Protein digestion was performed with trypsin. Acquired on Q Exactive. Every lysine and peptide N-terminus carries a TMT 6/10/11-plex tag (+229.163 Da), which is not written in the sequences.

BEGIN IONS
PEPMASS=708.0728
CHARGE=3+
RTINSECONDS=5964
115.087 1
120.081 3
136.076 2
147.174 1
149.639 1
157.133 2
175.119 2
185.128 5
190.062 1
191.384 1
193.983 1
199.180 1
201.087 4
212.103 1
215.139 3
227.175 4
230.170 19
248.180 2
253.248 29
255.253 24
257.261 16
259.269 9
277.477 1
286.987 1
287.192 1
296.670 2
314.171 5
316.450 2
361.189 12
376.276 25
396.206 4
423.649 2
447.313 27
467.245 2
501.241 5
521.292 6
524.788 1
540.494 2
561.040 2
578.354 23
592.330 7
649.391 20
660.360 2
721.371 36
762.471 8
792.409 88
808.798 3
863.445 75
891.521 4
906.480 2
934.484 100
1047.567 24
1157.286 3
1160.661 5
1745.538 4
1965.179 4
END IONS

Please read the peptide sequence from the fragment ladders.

The precursor m/z of 708.0728 at charge 3+ translates to a neutral mass of 2121.197 Da.

y-ion series, C-terminus onward, starting at 19.018 (water plus a proton):
y1 376.276: +357.258 = K(+229.16)
y2 447.313: +71.037 = A
y3 578.354: +131.041 = M
y4 649.391: +71.037 = A
y5 762.471: +113.080 = L/I
y6 891.521: +129.050 = E
MH+ minus the last y ion: 1230.68 = a gap that this step does not resolve

Reading from the N-terminal end, the b series starts at a proton (1.007):
b1 287.192: +286.185 = G with the terminal +229.16
b3 521.292: +234.100 = a gap, perhaps A + Y, or F + S, or H + P
b4 592.330: +71.038 = A
b5 721.371: +129.041 = E
b6 792.409: +71.038 = A
b7 863.445: +71.036 = A
b8 934.484: +71.039 = A
b9 1047.567: +113.083 = L/I
b10 1160.661: +113.094 = L/I

b 1160.661 plus y 891.521 differs from the neutral mass plus two protons by 71.03 = A

Result: G(234.100 Da)AEAAALLAELAMAK, incomplete where a mass is shown. L stands for leucine or isoleucine, which have the same mass.

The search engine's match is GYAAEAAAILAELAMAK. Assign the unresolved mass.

234.100 = YA (calculated 234.100)
Whole peptide: calculated 2121.191 Da, measured 2121.197.

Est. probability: 0.99
Assigned peaks: {"136.076": "Y immonium", "157.133": "internal AI-CO", "185.128": "internal AI", "199.180": "internal IL-CO", "201.087": "internal AE", "227.175": "internal IL", "230.170": "whole tag", "287.192": "b1", "314.171": "internal LAE", "376.276": "y1", "447.313": "y2", "521.292": "b3", "578.354": "y3", "592.330": "b4", "649.391": "y4", "721.371": "b5", "762.471": "y5", "792.409": "b6", "863.445": "b7", "891.521": "y6", "934.484": "b8", "1047.567": "b9", "1160.661": "b10"}